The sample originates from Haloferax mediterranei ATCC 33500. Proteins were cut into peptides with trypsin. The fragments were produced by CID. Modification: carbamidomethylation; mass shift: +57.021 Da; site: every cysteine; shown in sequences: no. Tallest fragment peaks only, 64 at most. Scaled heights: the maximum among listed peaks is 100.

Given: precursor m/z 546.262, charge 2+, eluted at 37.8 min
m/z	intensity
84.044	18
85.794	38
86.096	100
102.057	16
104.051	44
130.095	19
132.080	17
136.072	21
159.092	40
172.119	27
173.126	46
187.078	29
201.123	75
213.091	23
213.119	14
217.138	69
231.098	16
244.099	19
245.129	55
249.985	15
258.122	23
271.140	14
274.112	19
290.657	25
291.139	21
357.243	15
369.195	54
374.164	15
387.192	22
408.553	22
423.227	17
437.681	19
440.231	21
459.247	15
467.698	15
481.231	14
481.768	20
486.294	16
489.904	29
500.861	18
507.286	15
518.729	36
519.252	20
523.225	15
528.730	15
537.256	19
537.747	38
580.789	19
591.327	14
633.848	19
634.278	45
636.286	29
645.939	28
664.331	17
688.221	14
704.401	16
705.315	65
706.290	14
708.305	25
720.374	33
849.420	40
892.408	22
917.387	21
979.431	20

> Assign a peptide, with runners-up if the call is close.
LSWADGTADR (very strong)

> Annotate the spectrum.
{"519.252": "y5", "634.278": "y6", "705.315": "y7", "201.123": "b2", "369.195": "b3-H2O", "440.231": "b4-H2O", "173.126": "a2", "537.256": "p-H2O++", "537.747": "p-NH3++", "86.096": "imm(L/I)", "159.092": "imm(W)"}

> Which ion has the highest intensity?
Peak m/z 86.096 -> imm(L/I): the immonium ion of leucine or isoleucine.